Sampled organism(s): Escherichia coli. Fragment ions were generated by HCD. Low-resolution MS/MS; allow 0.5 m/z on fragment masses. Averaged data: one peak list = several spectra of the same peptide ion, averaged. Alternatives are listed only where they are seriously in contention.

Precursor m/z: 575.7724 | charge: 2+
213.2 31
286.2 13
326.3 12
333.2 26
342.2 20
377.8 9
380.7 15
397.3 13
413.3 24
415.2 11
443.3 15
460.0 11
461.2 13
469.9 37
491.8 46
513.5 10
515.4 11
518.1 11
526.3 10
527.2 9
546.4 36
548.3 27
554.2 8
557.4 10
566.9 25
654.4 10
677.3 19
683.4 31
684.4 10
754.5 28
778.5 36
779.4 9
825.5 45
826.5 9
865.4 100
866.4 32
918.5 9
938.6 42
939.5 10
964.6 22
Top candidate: GEVSTESQWK, probability 99%
Mods: none
Calculated mass: 1149.5302 Da
Cleavages seen: 7 of 9
Protein: Alpha-2-macroglobulin (yfhM, P76578)
Protein positions: 569-578
Protein's organism: Escherichia coli
Order not shown by the fragments: G1-E2, W9-K10
Annotated peaks: 286.2: b3, 333.2: y2, 443.3: y3-H2O, 461.2: y3, 548.3: y4, 566.9: p-H2O^2, 677.3: y5, 778.5: y6, 779.4: y6+i, 865.4: y7, 866.4: y7+i, 964.6: y8